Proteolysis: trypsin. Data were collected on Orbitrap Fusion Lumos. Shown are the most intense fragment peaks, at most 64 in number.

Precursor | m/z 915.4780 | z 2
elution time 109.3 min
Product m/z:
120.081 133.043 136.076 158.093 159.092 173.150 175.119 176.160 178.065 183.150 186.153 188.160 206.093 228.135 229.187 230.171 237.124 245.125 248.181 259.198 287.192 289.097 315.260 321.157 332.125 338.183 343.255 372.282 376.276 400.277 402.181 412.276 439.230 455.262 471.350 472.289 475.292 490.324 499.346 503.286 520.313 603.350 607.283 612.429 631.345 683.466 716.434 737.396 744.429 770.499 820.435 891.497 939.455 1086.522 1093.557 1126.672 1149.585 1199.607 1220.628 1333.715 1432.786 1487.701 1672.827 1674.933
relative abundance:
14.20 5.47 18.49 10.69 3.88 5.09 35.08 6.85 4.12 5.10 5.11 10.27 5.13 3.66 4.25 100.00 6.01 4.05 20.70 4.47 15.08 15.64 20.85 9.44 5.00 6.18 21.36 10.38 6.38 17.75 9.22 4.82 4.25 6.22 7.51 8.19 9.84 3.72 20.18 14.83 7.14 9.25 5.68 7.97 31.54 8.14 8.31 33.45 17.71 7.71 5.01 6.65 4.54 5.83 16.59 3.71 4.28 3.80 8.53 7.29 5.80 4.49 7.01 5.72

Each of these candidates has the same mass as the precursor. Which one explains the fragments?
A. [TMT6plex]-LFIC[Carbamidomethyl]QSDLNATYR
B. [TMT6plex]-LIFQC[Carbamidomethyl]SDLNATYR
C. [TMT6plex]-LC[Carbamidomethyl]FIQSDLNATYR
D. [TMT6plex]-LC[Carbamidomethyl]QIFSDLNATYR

D.

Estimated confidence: 99%
Peak assignments:
  230.171 cleaved tag
  175.119 y1
  737.396 y6
  631.345 b3
  343.255 b1
  315.260 a1
  136.076 immonium Y
  744.429 b4
  1093.557 b7
  289.097 internal-C[Carbamidomethyl]Q
  503.286 b2
  120.081 immonium F
  158.093 y1-NH3
  475.292 a2
  321.157 y2-NH3
  603.350 a3
  402.181 internal-C[Carbamidomethyl]QI
  716.434 a4
  891.497 b5
  338.183 y2
  1086.522 y9
  607.283 y5-NH3
  133.043 immonium C(cam)
  939.455 y8
  1487.701 y12
  439.230 y3
  1199.607 y10
  228.135 internal-LN